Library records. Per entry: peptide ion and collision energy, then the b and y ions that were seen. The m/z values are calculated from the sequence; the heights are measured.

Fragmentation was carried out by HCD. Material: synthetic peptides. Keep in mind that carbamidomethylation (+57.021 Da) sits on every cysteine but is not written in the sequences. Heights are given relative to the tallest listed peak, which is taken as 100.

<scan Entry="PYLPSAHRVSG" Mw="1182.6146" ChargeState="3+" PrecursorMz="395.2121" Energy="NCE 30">
<mz_values>163.07 261.12 278.15 313.67 357.19 374.21 405.71 418.24 461.75 462.26 471.26 543.79 555.30 558.29 626.34 713.37 810.42</mz_values>
<intensity_values>2 22 16 5 9 14 100 11 2 14 2 2 27 2 16 30 46</intensity_values>
<annotation>"y2" "b2" "y5(2+)" "y6(2+)" "y7(2+)" "b3" "y8(2+)" "y4" "b8(2+)" "y9(2+)" "b4" "y10(2+)" "y5" "b5" "y6" "y7" "y8"</annotation>
</scan>

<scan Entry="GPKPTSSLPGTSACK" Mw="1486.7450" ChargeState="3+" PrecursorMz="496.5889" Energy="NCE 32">
<mz_values>147.11 155.08 241.14 283.18 307.14 360.67 378.18 465.21 481.28 566.26 568.31 623.28 655.34 720.33 768.43</mz_values>
<intensity_values>7 10 1 7 14 100 7 10 3 13 4 38 53 90 32</intensity_values>
<annotation>"y1" "b2" "b5(2+)" "b3" "y2" "y7(2+)" "y3" "y4" "b5" "y5" "b6" "y6" "b7" "y7" "b8"</annotation>
</scan>

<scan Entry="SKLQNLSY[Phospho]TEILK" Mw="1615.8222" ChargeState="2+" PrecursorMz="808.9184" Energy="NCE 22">
<mz_values>147.11 216.13 260.20 329.22 373.28 457.28 571.32 603.37 622.78 679.32 684.40 701.35 735.87 771.44 846.40 933.43 1014.47 1046.52 1160.56 1244.56 1288.62 1357.64 1401.70 1470.72</mz_values>
<intensity_values>39 67 63 42 23 44 20 24 15 26 42 77 21 17 24 100 12 52 85 36 19 58 64 49</intensity_values>
<annotation>"y1" "b2" "y2" "b3" "y3" "b4" "b5" "y5" "b10(2+)" "b11(2+)" "b6" "y11(2+)" "b12(2+)" "b7" "y6" "y7" "b8" "y8" "y9" "b10" "y10" "b11" "y11" "b12"</annotation>
</scan>